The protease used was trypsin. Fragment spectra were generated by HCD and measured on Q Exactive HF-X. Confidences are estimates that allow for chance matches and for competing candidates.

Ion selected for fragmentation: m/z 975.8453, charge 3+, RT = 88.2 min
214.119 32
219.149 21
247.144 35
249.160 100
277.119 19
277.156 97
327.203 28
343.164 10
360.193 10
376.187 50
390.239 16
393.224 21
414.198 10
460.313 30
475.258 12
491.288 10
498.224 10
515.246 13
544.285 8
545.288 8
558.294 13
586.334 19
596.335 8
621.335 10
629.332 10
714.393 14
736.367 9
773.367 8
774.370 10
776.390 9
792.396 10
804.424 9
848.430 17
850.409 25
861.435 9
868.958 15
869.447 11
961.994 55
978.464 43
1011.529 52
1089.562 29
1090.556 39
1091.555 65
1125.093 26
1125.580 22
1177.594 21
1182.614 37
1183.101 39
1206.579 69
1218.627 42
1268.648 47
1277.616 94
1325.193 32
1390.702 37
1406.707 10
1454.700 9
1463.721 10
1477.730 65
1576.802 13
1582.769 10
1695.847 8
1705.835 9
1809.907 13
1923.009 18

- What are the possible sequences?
  IYLTADNLVLNLQDESFTRGSDSLIK, 99%

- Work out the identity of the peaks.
  y4 = 460.313; y13 = 1454.700; y14 = 1582.769; y15 = 1695.847; y15^2 = 848.430; y16 = 1809.907; y17^2 = 961.994; y18^2 = 1011.529; y20^2 = 1125.093; y21^2 = 1182.614; y23^2 = 1268.648; y24^2 = 1325.193; y25^2 = 1406.707; b2 = 277.156; b3 = 390.239; b4 = 491.288; b7-NH3 = 774.370; a2 = 249.160; int NLV = 327.203; int DNL = 343.164; int ADNL = 414.198
Probable co-eluting peptide: VFEVSLADLQNDEVAFR/2 at m/z 976.49, with b2 = 247.144; b3 = 376.187; y3 = 393.224; b4 = 475.258; y5 = 621.335; y6 = 736.367; y7 = 850.409; b8 = 861.435; y8 = 978.464; y9 = 1091.555; y10 = 1206.579; y11 = 1277.616; y12 = 1390.702; y13 = 1477.730; y14 = 1576.802; y15 = 1705.835